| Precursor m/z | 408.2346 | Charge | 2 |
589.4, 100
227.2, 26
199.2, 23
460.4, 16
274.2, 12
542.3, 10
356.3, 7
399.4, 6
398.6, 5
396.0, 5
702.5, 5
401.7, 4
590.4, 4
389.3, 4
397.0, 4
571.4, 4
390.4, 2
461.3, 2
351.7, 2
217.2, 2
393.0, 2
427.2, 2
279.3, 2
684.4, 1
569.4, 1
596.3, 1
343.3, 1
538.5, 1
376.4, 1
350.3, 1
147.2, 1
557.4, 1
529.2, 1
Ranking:
  LLEADVR - 0.99
PTMs: none; Elemental formula: C35H62N10O12; Intensity explained: 82%; Bond coverage: 5 of 6; From protein: Argininosuccinate lyase (argH, A0A1M5PM04); Location: 30-36; Protein's organism: Butyrivibrio fibrisolvens; Order not fixed by the main ion series: V6-R7
Interpreted peaks:
589.4, 100 y5
227.2, 26 b2
199.2, 23 a2
460.4, 16 y4
274.2, 12 y2
542.3, 10 b5
356.3, 7 b3
399.4, 6 unassigned
398.6, 5 unassigned
396.0, 5 unassigned
702.5, 5 y6
401.7, 4 unassigned
590.4, 4 y5 isotope
389.3, 4 y3
397.0, 4 unassigned
571.4, 4 y5-H2O
390.4, 2 unassigned
461.3, 2 y4 isotope
351.7, 2 unassigned
217.2, 2 unassigned
393.0, 2 unassigned
427.2, 2 unassigned
279.3, 2 unassigned
684.4, 1 unassigned
569.4, 1 unassigned
596.3, 1 unassigned
343.3, 1 unassigned
538.5, 1 unassigned
376.4, 1 unassigned
350.3, 1 unassigned
147.2, 1 unassigned
557.4, 1 unassigned
529.2, 1 unassigned

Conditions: The sample: medium: YCFA medium. Protein cleavage by trypsin. Fragmentation type: CID. Fragments were measured at unit resolution, so match them within 0.5 m/z.